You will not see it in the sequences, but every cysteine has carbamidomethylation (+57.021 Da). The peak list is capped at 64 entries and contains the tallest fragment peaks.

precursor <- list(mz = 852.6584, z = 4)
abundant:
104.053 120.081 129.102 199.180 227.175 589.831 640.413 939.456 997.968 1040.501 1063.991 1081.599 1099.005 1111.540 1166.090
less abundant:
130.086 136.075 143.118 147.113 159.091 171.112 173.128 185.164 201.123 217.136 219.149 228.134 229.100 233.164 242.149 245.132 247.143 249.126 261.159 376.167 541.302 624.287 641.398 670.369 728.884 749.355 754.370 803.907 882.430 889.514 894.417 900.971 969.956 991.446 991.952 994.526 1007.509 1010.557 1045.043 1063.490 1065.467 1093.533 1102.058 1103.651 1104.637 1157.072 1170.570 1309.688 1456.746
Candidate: AGVLAGHDNRVSCLGVTDDGMAVATGSWDSFLK via the M+1 peak - 90%
Modified residues: only the fixed ones; Cleavages seen: 11 of 32; Precursor neutral mass: 3406.604 Da (M+1 peak); Order taken from the database: A1-V3, L4-G15, T17-G20, S27-L32
Labelled peaks: y1 (147.11), y7 (882.43), y8 (939.46), y9 (1040.50), y10 (1111.54), b3 (228.13), b15++ (754.37), b16++ (803.91), b20++ (997.97), b21++ (1063.49), b22++ (1099.01), y1-H2O (129.10), y1-NH3 (130.09), int LAG (242.15), imm M (104.05), imm F (120.08), imm W (159.09), b21++ 13C (1063.99)

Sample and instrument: Species of origin: Homo sapiens. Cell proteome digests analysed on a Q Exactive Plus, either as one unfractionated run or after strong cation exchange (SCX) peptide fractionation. Conditions of this sample: method: strong cation exchange fractionation; extract: strong cation exchange peptide fraction; fraction: SCX fraction X. Proteolytic enzyme: trypsin. The technique used to fragment the peptides was HCD.